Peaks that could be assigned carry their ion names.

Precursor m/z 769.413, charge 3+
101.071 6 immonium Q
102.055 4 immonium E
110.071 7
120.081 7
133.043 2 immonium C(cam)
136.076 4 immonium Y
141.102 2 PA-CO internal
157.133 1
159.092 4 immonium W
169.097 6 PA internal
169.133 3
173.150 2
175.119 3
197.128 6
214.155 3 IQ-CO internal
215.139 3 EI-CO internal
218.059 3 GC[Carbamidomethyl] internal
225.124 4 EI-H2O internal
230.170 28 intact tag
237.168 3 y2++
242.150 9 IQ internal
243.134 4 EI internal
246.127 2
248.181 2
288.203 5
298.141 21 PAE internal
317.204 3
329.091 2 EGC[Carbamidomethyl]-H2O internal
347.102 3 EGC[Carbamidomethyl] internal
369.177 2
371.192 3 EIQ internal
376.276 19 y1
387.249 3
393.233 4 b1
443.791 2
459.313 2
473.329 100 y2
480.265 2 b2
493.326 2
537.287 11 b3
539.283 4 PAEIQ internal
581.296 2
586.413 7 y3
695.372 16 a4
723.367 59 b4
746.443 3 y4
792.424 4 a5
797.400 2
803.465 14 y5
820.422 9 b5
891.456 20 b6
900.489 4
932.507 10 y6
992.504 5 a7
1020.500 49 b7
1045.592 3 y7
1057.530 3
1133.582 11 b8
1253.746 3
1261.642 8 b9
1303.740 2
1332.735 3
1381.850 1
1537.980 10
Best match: [TMT6plex]-YSGWPAEIQIEGC[Carbamidomethyl]IPK[TMT6plex] (prob. 99%)
Modifications: a TMT 6/10/11-plex tag on the N-terminus, carbamidomethylation on C13 and a TMT 6/10/11-plex tag on K16; Chemical formula: C100[13C]8H166N22[15N]2O29S; Monoisotopic mass: 2305.2182 Da; Intensity explained: 86%; Bonds covered: 15 of 15; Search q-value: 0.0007; Protein match: Protein FAM3B (FAM3B, P58499); Location: 217-232

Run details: Sample organism: Homo sapiens. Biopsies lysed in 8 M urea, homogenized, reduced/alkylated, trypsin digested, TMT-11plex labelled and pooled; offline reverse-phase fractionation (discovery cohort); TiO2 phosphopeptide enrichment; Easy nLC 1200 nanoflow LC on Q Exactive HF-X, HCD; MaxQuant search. The peptides come from proteins digested with trypsin. Run on Q Exactive HF-X. Peaks come from MaxQuant's processed lists, in which most multiply charged fragments are given as 1+.